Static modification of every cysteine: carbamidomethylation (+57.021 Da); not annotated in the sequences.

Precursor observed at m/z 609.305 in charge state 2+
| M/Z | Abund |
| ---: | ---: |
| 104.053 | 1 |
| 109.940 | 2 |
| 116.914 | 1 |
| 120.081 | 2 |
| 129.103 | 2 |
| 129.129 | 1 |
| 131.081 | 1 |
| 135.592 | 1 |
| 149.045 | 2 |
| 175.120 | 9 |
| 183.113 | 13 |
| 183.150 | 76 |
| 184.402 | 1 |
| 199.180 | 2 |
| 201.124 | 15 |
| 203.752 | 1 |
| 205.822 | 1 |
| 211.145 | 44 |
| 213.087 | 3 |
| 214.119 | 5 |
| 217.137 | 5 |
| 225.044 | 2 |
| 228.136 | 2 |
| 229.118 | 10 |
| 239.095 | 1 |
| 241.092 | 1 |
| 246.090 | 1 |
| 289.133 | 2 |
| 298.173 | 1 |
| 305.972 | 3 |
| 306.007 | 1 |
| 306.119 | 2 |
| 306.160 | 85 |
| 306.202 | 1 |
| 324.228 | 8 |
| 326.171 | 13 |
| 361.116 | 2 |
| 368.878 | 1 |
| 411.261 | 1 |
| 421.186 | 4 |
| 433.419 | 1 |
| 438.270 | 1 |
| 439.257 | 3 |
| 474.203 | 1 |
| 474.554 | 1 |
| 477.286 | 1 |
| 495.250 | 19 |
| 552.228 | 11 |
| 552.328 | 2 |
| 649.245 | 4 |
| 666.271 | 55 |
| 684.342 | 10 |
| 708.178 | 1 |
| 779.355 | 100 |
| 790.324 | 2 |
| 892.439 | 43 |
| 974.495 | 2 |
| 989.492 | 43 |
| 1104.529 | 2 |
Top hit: LDPLLNMDMR
Estimated probability: 0.99
Competing matches: none
Mods: none
Molecular formula: C51H88N14O16S2
Calculated monoisotopic mass: 1216.5944 Da
Share of listed intensity explained: 90%
Bonds covered: 9 of 9
Source protein: Nicotinate-nucleotide--dimethylbenzimidazole phosphoribosyltransferase (cobT, Q180T6)
Protein positions: 305-314
Observed mass: 1216.595 Da
Order not fixed by the main ion series: none
Fragment matches: y1 = 175.120, y2 = 306.160, y3 = 421.186, y4 = 552.228, y5 = 666.271, y6 = 779.355, y7 = 892.439, y8 = 989.492, y8^2+ = 495.250, y9 = 1104.529, b2 = 229.118, b3 = 326.171, b4 = 439.257, y2-NH3 = 289.133, y5-NH3 = 649.245, a2 = 201.124, a3 = 298.173, a4 = 411.261, int(PL-CO) = 183.150, int(PL) = 211.145, int(DP) = 213.087, int(LN) = 228.136, int(NM) = 246.090, int(PLL) = 324.228, int(NMD) = 361.116, int(PLLN) = 438.270, int(LNMD) = 474.203, int(PLLNMD) = 684.342, Imm-M = 104.053

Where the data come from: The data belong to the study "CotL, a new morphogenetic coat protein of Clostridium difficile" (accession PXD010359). The biological material was derived from Clostridioides difficile 630. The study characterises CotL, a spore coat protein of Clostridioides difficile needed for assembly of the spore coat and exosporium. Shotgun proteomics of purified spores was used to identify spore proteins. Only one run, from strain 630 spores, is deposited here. Experimental condition: strain: 630; material: spores; extract: total spore proteins, urea 8 M. Protease used: trypsin. The peptide ions were fragmented by HCD; the mass spectrometer was Q Exactive HF.